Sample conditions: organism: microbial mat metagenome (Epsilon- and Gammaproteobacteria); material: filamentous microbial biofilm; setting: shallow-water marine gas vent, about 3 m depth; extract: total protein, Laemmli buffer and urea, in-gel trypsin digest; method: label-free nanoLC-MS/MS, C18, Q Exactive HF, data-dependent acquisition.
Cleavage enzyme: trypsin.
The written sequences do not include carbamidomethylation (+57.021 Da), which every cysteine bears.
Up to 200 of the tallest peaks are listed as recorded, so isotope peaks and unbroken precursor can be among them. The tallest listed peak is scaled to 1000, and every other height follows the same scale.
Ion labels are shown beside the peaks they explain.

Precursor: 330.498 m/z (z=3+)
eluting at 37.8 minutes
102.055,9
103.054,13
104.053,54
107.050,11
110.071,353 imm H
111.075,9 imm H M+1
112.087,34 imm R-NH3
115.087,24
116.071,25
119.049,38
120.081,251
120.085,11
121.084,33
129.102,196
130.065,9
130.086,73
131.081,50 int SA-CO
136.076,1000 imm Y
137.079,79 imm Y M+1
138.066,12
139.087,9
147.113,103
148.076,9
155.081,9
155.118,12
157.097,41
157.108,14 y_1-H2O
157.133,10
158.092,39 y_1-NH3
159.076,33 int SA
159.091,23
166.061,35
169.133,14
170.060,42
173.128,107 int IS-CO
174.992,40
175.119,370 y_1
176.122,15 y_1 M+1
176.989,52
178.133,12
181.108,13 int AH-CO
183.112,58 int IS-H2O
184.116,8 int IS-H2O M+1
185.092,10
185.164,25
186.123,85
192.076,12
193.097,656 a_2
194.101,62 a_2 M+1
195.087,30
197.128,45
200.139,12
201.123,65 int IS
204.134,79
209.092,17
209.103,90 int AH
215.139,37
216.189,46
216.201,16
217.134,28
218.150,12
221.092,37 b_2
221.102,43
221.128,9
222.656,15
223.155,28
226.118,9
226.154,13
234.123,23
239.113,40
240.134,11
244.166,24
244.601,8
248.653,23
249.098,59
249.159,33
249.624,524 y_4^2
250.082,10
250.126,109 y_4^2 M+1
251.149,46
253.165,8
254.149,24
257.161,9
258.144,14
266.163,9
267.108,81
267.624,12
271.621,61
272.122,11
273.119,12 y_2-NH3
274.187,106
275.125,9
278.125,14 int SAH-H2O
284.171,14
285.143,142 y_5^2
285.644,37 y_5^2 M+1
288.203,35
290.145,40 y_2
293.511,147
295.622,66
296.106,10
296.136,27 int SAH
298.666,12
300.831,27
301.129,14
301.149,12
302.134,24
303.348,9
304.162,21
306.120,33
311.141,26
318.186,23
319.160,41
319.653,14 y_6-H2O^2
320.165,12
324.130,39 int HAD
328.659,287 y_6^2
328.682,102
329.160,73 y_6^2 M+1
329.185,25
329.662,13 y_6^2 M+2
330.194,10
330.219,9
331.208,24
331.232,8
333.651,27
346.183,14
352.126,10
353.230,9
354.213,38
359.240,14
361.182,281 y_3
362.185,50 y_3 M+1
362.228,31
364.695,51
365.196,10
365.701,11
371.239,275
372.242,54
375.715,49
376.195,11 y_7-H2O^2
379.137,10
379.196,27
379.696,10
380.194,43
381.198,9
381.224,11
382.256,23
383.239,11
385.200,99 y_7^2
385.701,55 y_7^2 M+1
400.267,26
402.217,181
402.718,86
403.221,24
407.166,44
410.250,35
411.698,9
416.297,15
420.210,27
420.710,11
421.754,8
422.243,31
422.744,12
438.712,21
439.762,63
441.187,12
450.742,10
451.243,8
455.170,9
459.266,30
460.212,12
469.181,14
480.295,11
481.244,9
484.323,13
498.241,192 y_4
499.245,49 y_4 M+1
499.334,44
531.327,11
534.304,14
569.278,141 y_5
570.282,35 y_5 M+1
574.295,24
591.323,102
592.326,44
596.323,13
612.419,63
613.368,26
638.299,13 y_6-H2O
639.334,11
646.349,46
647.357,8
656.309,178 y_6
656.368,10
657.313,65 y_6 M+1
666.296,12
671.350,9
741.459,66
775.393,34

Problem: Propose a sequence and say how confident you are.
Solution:
- GYISAHADR - 99%

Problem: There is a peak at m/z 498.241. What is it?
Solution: That peak, m/z 498.241, is y_4: the last 4 residues (HADR), charge 1+.

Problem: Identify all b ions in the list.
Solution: b2.

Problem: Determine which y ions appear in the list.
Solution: y1, y2, y3, y4, y5, y6 and y7.